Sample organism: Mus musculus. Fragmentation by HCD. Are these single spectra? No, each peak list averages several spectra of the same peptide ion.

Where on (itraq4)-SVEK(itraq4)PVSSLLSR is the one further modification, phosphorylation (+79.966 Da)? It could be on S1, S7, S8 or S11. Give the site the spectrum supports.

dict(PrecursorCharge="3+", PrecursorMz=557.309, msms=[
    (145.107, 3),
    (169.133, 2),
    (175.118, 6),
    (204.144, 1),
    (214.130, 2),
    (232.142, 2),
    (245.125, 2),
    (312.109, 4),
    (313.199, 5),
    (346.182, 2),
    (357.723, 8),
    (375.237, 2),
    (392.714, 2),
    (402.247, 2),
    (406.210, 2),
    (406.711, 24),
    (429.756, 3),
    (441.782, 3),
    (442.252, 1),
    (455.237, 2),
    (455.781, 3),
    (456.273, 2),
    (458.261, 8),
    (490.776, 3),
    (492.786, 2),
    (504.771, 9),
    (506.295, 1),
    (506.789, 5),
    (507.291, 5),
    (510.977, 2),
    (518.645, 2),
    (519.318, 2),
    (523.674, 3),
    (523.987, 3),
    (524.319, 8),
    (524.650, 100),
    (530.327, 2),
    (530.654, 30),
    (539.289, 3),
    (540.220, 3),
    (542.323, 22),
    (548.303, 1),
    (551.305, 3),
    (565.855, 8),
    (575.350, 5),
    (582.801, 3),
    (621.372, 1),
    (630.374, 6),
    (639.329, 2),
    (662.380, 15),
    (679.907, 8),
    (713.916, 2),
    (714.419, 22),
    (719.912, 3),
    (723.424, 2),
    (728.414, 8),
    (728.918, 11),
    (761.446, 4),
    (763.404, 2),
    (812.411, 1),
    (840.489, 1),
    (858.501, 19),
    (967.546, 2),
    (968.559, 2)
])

Answer: S1 ((itraq4)-S(ph)VEK(itraq4)PVSSLLSR). Modification at S1 explains b4++ at 406.711, y6+ at 662.380 and y8+ at 858.501; modification at S7 does not. Localization to S1 is in line with b4++ at 406.711, y6+ at 662.380 and y8+ at 858.501; localization to S8 is not. On the basis of b4++ at 406.711, y6+ at 662.380 and y8+ at 858.501, the site that fits is S1, not S11.

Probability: 0.99
Ions assigned: 524.650 -> precursor-H3PO4+++, 406.711 -> b4++, 858.501 -> y8+, 662.380 -> y6+, 504.771 -> b6++, 357.723 -> b4-H3PO4++, 679.907 -> y11++, 565.855 -> y9++, 630.374 -> y10++, 175.118 -> y1+, 575.350 -> y5+, 313.199 -> b2-H3PO4+, 312.109 -> b1+, 761.446 -> y7+, 145.107 -> intact tag, 551.305 -> precursor-H2O+++, 455.781 -> b6-H3PO4++, 540.220 -> b3+, 539.289 -> b7-H2O++, 429.756 -> y8++, 582.801 -> b8-H2O++, 455.237 -> b5++, 375.237 -> y3+, 245.125 -> y2-NH3+, 402.247 -> internal-EK(itraq4), 621.372 -> y10-H2O++, 840.489 -> y8-H2O+, 812.411 -> b4+